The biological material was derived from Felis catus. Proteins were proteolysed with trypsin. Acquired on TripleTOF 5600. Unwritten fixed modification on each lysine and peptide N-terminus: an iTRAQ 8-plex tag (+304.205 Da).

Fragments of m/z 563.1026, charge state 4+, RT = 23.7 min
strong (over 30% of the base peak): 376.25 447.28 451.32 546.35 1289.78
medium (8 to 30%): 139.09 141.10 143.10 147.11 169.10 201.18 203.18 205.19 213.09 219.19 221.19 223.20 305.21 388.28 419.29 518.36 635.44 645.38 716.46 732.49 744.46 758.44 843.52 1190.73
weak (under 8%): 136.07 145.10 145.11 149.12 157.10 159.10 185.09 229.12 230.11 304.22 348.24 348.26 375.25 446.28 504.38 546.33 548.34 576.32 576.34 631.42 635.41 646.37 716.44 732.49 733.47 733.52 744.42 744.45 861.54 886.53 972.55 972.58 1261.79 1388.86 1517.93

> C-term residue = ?
Lysine (K)

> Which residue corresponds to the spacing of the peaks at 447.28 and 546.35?
For a gap of 99.07, the match is valine (V), with residue mass 99.07.

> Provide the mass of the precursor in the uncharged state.
Result 2248.381 Da; calc: (m/z − 1.00728) × 4.

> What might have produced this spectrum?
AAVPDKVVEPALK
Confidence: 99%

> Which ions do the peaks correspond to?
169.10 [int PA], 185.09 [int PD-28], 213.09 [int PD], 229.12 [int VE], 348.26 [a1], 376.25 [b1], 419.29 [a2], 447.28 [b2], 451.32 [y1], 518.36 [a3], 546.35 [b3], 635.44 [y3], 645.38 [int PDK], 732.49 [y4], 744.45 [int VPDK], 758.44 [b5], 843.52 [b11(2+)], 861.54 [y5], 1190.73 [b6], 1289.78 [b7], 1388.86 [b8], 1517.93 [b9]

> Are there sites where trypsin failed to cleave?
Total missed: 1 (after K6).

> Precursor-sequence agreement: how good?
The mass error is -4.9 ppm, as the calculated m/z is 563.1053.

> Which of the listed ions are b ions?
b1, b2, b3, b5, b6, b7, b8, b9 and b11.

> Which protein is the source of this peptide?
Villin-1 (VIL1, A0ABI7YPH3), residues 238 to 250.